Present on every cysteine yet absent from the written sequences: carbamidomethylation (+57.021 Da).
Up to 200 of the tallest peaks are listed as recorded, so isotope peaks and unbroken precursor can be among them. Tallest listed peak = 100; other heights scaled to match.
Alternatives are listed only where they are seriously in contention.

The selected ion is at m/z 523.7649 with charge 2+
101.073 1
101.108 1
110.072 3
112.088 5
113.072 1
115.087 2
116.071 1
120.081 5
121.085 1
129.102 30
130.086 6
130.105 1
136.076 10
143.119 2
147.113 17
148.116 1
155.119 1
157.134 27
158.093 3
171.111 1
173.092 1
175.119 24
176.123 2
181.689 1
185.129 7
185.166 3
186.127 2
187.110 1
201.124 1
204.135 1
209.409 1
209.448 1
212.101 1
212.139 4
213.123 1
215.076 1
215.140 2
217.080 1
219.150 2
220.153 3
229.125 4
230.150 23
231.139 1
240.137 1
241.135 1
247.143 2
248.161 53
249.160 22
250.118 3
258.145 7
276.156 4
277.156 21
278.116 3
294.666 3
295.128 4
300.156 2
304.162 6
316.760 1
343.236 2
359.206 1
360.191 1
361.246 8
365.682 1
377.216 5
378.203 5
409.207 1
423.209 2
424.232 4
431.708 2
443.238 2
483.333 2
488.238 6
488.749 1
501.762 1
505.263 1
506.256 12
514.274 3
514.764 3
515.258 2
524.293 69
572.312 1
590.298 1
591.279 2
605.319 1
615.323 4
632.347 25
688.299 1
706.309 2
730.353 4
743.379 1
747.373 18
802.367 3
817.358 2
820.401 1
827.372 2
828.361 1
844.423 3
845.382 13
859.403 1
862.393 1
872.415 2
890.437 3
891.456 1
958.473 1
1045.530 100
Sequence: ALDDTARER
Conf.: secure
Chemical formula: C41H71N15O17; Mass error: +0.0 ppm; Explained intensity: 23%; Backbone bonds with an ion: 5 of 8; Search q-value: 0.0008
Annotation: 112.09 (R-NH3 immonium), 157.13 (a2), 158.09 (y1-NH3), 175.12 (y1), 176.12 (y1 13C), 185.13 (b2), 300.16 (b3), 304.16 (y2), 365.68 (y6-NH3^2+), 431.71 (y7^2+), 443.24 (y3-NH3), 514.27 (y4-NH3), 514.76 (p-H2O^2+), 515.26 (p-NH3^2+), 615.32 (y5-NH3), 632.35 (y5), 730.35 (y6-NH3), 747.37 (y6), 845.38 (y7-NH3), 862.39 (y7), 872.42 (b8)

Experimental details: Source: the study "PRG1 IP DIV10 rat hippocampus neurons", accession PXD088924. Origin (species): Rattus norvegicus. The sample: material: primary hippocampal neurons, immunoprecipitate; time: 10 days in vitro. Protein cleavage by trypsin. Recorded on Q Exactive HF-X. Fragment m/z values are singly charged equivalents where a charge could be assigned, and as recorded otherwise.